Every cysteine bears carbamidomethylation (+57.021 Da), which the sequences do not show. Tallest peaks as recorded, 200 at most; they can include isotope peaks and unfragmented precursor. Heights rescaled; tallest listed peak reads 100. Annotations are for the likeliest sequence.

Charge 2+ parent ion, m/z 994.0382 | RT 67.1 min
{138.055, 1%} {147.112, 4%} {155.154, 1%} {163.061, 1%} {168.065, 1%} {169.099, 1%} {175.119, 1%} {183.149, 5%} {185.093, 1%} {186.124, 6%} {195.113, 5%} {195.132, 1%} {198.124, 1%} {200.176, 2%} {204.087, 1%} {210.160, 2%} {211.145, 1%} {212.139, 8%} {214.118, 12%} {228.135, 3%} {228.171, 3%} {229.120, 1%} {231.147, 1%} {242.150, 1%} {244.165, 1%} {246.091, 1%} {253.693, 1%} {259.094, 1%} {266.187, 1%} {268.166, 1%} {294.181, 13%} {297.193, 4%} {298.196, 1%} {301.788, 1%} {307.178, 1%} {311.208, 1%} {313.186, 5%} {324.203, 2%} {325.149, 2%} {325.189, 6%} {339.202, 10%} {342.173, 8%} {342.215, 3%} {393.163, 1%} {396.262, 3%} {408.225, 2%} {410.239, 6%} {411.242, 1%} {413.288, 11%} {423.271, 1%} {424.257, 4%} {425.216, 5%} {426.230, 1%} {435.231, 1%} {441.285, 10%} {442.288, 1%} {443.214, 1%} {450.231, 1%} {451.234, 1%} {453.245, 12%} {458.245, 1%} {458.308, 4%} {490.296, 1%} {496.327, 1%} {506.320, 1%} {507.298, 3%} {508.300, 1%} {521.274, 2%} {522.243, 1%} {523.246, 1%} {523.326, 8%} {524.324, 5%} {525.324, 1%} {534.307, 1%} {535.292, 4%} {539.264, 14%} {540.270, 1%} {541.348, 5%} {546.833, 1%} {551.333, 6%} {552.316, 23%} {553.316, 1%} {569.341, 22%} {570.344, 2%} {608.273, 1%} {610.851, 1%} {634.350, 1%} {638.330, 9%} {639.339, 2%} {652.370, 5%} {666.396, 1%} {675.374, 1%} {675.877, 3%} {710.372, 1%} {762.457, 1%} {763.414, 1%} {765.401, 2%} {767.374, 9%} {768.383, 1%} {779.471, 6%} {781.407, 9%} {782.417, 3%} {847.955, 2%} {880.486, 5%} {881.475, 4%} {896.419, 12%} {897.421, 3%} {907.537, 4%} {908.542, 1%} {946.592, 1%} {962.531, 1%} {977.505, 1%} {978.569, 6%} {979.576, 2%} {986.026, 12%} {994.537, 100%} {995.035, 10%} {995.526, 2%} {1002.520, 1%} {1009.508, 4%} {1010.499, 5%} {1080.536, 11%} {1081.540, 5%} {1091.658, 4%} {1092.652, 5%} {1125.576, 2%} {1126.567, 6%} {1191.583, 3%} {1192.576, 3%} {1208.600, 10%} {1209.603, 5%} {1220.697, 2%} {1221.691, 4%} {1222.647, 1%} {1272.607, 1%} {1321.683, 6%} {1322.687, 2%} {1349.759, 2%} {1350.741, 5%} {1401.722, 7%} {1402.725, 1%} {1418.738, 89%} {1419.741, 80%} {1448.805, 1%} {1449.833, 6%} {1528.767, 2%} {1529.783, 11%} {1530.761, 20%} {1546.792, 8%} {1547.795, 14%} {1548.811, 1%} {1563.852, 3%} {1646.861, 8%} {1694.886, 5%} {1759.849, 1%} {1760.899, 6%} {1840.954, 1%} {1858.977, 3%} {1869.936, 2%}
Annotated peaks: y1 = 147.112 | int(VN-CO) = 186.124 | a2 = 200.176 | b2-H2O = 210.160 | b2-NH3 = 211.145 | int(VN) = 214.118 | int(VQ) = 228.135 | b2 = 228.171 | int(EV) = 229.120 | int(IQ) = 242.150 | int(NM) = 246.091 | int(EE) = 259.094 | y2 = 294.181 | int(VNV) = 313.186 | b3-H2O = 324.203 | b3-NH3 = 325.189 | int(QPI) = 339.202 | b3 = 342.215 | int(PIQA) = 410.239 | int(PIQA) isotope = 411.242 | a4 = 413.288 | b4-H2O = 423.271 | b4-NH3 = 424.257 | y3 = 425.216 | b4 = 441.285 | b4 isotope = 442.288 | int(AIEE) = 443.214 | y4-NH3 = 522.243 | y4-NH3 isotope = 523.246 | int(PIQAI) = 523.326 | y4 = 539.264 | y4 isotope = 540.270 | a5 = 541.348 | b5-H2O = 551.333 | b5-NH3 = 552.316 | b5-NH3 isotope = 553.316 | b5 = 569.341 | b5 isotope = 570.344 | b11++ = 610.851 | y5 = 638.330 | y5 isotope = 639.339 | int(PIQAIE) = 652.370 | b6 = 666.396 | b12++ = 675.374 | b7-NH3 = 762.457 | y6 = 767.374 | y6 isotope = 768.383 | b7 = 779.471 | y7 = 896.419 | y7 isotope = 897.421 | b8 = 907.537 | b8 isotope = 908.542 | b9 = 978.569 | b9 isotope = 979.576 | y8 = 1009.508 | y9 = 1080.536 | y9 isotope = 1081.540 | b10 = 1091.658 | b10 isotope = 1092.652 | y10-NH3 = 1191.583 | y10 = 1208.600 | y10 isotope = 1209.603 | b11 = 1220.697 | y11 = 1321.683 | y11 isotope = 1322.687 | b12 = 1349.759 | y12-NH3 = 1401.722 | y12-NH3 isotope = 1402.725 | y12 = 1418.738 | y12 isotope = 1419.741 | b13 = 1448.805 | y13-H2O = 1528.767 | y13-NH3 = 1529.783 | y13 = 1546.792 | y13 isotope = 1547.795 | y13 2nd isotope = 1548.811 | b16 = 1840.954 | y16 = 1858.977
Sequence: KVNVQPIQAIEEVNMFK - 0.99
Mods: none
Formula: C89H147N23O26S
Matched intensity: 62%
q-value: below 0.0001
Source protein: Nascent polypeptide-associated complex subunit beta (SMACR_02877, A0A8S8ZTW5)
Position in protein: 52-68
Taxon: Sordaria macrospora
Residues whose order the peaks leave open: none

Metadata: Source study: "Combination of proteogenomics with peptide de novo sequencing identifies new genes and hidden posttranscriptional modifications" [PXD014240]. The sample under study is from Sordaria macrospora. Sample conditions: strain: R19027 (wild type); genotype: wild type; genome: PRJNA391581; material: mycelium; time: 7 days; medium: BMM liquid medium; method: trypsin digestion, pH 8. Peptides were produced with trypsin as the protease.